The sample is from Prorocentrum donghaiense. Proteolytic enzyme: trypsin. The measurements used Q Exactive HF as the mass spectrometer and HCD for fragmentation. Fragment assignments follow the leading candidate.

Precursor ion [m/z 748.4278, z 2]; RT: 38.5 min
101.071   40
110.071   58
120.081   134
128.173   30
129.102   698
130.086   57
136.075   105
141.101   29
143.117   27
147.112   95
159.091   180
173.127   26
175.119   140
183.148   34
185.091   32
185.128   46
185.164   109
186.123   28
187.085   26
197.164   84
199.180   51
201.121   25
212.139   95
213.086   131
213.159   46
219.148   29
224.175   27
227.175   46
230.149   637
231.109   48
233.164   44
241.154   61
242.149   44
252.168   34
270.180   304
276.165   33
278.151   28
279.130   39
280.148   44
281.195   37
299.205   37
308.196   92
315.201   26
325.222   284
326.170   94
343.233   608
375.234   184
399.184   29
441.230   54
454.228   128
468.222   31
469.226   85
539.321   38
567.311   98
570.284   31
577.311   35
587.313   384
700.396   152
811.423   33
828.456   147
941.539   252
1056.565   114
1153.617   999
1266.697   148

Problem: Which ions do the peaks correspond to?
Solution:
* 175.119 = y1
* 276.165 = y2
* 375.234 = y3
* 587.313 = y5
* 700.396 = y6
* 828.456 = y7
* 941.539 = y8
* 1056.565 = y9
* 1153.617 = y10
* 577.311 = y10²⁺
* 1266.697 = y11
* 230.149 = b2
* 343.233 = b3
* 570.284 = y5-NH3
* 811.423 = y7-NH3
* 212.139 = b2-H2O
* 325.222 = b3-H2O
* 173.127 = internal VT-CO
* 185.091 = internal PD-CO
* 201.121 = internal VT
* 213.086 = internal PD
* 242.149 = internal LQ
* 326.170 = internal LPD
* 454.228 = internal PDLQ
* 567.311 = internal PDLQI
* 101.071 = Imm-Q

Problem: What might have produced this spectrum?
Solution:
1. TKLPDLQIPDVTR (99%)

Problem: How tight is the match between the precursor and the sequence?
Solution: The mass error is +0.3 ppm, as the calculated m/z is 748.4276.

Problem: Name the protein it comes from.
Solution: Large ribosomal subunit protein uL11 C-terminal domain-containing protein (PCOR1329_LOCUS31391, A0ABN9SPP0, Prorocentrum cordatum), residues 71 to 83.

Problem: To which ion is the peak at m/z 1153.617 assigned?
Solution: The peak at m/z 1153.617 is y10: the last 10 residues (PDLQIPDVTR), charge 1+.